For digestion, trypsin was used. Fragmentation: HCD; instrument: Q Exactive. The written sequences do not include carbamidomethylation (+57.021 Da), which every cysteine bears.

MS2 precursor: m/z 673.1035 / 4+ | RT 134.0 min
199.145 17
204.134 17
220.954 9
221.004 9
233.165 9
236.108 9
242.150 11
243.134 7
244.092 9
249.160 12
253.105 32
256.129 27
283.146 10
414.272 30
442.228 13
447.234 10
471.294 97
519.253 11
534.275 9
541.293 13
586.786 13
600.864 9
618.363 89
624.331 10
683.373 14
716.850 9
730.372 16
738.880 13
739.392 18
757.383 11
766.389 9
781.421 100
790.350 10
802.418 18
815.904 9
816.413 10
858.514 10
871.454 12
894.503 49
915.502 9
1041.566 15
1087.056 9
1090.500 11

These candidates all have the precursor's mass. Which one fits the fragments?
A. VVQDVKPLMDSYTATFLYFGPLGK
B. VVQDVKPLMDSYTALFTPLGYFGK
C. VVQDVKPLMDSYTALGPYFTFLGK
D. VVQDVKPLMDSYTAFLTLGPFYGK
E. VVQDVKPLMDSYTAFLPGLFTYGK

The answer is A.

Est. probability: 99%
Peak assignments:
199.145: b2
204.134: y2
244.092: internal-QD
414.272: y4
442.228: b4
471.294: y5
541.293: b5
618.363: y6
730.372: b13-NH3(2+)
738.880: b13(2+)
739.392: y13(2+)
781.421: y7
815.904: b15-H2O(2+)
816.413: b15-NH3(2+)
894.503: y8
1041.566: y9